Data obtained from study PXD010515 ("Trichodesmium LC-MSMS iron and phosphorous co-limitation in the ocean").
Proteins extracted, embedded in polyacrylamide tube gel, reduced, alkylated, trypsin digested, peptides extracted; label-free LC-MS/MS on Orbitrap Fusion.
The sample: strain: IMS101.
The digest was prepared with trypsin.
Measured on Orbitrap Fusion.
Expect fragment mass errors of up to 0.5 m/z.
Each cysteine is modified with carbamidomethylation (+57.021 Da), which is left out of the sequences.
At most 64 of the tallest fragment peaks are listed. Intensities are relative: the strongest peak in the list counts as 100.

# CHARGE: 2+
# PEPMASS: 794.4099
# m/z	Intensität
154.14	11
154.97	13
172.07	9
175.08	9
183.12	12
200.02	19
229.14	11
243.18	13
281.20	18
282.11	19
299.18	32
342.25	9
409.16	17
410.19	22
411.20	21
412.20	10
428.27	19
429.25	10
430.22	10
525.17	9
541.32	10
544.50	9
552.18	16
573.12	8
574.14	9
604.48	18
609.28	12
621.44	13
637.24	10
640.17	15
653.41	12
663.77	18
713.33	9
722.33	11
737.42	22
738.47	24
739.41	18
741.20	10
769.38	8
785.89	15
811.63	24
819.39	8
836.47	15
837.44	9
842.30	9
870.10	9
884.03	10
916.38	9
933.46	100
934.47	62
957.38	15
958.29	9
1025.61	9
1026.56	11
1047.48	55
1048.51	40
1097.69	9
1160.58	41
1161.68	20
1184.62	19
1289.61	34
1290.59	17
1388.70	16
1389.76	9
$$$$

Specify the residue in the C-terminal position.
The residue is arginine (R).

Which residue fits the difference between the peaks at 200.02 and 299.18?
Difference 99.16, in line with valine (V) (residue mass 99.07).

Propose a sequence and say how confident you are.
QAVELNPNLAEAYR (99%)

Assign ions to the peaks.
175.08,y1
409.16,y3
609.28,y5
722.33,y6
836.47,y7
933.46,y8
1047.48,y9
1160.58,y10
1289.61,y11
1388.70,y12
200.02,b2
299.18,b3
428.27,b4
541.32,b5
819.39,y7-NH3
916.38,y8-NH3
183.12,b2-NH3
281.20,b3-H2O
282.11,b3-NH3
410.19,b4-H2O
637.24,b6-H2O
172.07,a2
837.44,y7 13C
934.47,y8 13C
1048.51,y9 13C
1161.68,y10 13C
1290.59,y11 13C
1389.76,y12 13C

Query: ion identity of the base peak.
The signal at m/z 933.46 corresponds to y8, namely the last 8 residues (PNLAEAYR), charge 1+.